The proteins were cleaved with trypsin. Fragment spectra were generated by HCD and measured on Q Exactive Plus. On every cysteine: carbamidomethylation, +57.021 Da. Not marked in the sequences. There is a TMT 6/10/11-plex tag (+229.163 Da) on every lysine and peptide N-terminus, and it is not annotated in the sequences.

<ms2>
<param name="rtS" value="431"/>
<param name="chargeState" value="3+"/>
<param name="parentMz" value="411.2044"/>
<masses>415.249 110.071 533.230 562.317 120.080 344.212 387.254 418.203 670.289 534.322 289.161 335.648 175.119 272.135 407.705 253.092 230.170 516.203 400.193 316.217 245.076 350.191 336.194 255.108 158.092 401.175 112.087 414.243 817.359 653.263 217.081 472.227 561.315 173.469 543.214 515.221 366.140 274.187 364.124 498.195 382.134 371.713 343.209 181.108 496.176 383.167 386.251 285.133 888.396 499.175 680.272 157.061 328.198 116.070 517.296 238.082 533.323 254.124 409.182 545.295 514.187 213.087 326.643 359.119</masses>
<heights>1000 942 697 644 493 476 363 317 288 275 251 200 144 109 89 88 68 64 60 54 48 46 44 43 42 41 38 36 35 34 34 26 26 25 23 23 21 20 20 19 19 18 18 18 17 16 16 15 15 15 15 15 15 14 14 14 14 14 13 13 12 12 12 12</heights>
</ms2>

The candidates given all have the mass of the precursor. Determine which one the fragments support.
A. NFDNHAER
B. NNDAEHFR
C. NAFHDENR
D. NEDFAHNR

NAFHDENR, candidate C. A count of matched b and y ions gives 3 for A, 3 for B, 15 for C and 5 for D.

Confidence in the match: secure
What each peak is:
| m/z | ion |
|---|---|
| 175.12 | y1 +R |
| 289.16 | y2 +N |
| 418.20 | y3 +E |
| 533.23 | y4 +D |
| 670.29 | y5 +H |
| 335.65 | y5^2+ |
| 817.36 | y6 +F |
| 409.18 | y6^2+ |
| 888.40 | y7 +A |
| 344.21 | b1 +N |
| 415.25 | b2 +A |
| 562.32 | b3 +F |
| 350.19 | b4^2+ +H |
| 407.71 | b5^2+ +D |
| 472.23 | b6^2+ +E |
| 158.09 | y1-17 |
| 272.14 | y2-17 |
| 400.19 | y3-18 |
| 401.18 | y3-17 |
| 515.22 | y4-18 |
| 516.20 | y4-17 |
| 653.26 | y5-17 |
| 326.64 | y5-18^2+ |
| 545.30 | b3-17 |
| 316.22 | a1 |
| 387.25 | a2 |
| 534.32 | a3 |
| 217.08 | internal-DE-28 |
| 245.08 | internal-DE |
| 253.09 | internal-HD |
| 285.13 | internal-FH |
| 359.12 | internal-DEN |
| 364.12 | internal-HDE-18 |
| 382.13 | internal-HDE |
| 496.18 | internal-HDEN |
| 110.07 | immonium H |
| 112.09 | immonium R-17 |
| 120.08 | immonium F |
| 230.17 | cleaved tag |